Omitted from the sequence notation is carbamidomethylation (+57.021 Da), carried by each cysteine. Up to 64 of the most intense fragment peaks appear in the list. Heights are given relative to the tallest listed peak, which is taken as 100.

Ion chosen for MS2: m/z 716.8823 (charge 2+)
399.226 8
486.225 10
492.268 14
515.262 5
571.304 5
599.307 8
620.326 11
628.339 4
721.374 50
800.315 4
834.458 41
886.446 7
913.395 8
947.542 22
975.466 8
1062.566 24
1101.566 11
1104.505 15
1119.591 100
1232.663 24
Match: DEQIILTGTSVEK
P(correct): 90%
Could also be: none found
Modified residues: none; Molecular formula: C61H105N15O24; Calculated mass: 1431.7457 Da; Precursor error: +3.0 ppm; Neutral mass: 1431.750 Da; Order taken from the database: D1-I4, G8-K13
Fragment assignments:
399.226 8 unassigned
486.225 10 b4
492.268 14 unassigned
515.262 5 unassigned
571.304 5 unassigned
599.307 8 b5
620.326 11 y6
628.339 4 unassigned
721.374 50 y7
800.315 4 unassigned
834.458 41 y8
886.446 7 unassigned
913.395 8 unassigned
947.542 22 y9
975.466 8 unassigned
1062.566 24 unassigned
1101.566 11 unassigned
1104.505 15 unassigned
1119.591 100 unassigned
1232.663 24 unassigned

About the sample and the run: Organism of origin: Arabidopsis thaliana. Conditions of this sample: strain: Col-0; time: 2.5 weeks growth; medium: soil, 16 hour photoperiod. The protease here was trypsin. Measurements were performed with Q Exactive as the instrument.